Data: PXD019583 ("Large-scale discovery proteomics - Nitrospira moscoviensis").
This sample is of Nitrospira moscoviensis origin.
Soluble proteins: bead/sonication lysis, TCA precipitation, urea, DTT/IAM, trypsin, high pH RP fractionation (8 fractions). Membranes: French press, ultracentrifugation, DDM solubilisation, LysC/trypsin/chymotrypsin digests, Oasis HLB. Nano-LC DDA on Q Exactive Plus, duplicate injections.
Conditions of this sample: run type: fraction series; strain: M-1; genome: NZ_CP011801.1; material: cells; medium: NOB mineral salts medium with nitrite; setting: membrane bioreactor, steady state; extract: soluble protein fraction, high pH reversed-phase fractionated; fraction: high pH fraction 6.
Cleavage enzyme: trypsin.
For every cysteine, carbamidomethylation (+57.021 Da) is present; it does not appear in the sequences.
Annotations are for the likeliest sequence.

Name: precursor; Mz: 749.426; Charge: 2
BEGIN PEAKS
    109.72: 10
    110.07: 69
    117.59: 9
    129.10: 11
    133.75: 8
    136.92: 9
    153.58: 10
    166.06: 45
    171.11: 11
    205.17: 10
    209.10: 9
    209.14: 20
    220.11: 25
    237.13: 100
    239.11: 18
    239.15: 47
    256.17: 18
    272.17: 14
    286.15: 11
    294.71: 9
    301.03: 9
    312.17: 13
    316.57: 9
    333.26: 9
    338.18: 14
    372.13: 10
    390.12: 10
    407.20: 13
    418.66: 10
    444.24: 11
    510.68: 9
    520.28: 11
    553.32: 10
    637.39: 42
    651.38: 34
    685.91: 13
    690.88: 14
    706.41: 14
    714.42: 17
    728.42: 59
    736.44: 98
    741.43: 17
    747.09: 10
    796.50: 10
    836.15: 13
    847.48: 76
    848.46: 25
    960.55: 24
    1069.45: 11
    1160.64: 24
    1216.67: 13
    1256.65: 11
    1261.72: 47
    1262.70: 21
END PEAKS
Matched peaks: 272.17 [y2 +PR], 847.48 [y7], 960.55 [y8 +L], 1261.72 [y11 +TSL], 237.13 [b2 +VH], 338.18 [b3 +T], 651.38 [b6 +SLL], 690.88 [y12-H2O(2+)], 407.20 [b4-H2O], 520.28 [b5-H2O], 209.14 [a2], 110.07 [imm. H]
Matches:
1. VHTSLLPLEHVPR (confidence 0.90)
Modified residues: none
Monoisotopic mass: 1496.8463 Da
Explained intensity: 37%
Backbone bonds with an ion: 5 of 12
Neutral mass: 1496.837 Da
Residues whose order the peaks leave open: V1-H2, S4-L5, P7-V11, P12-R13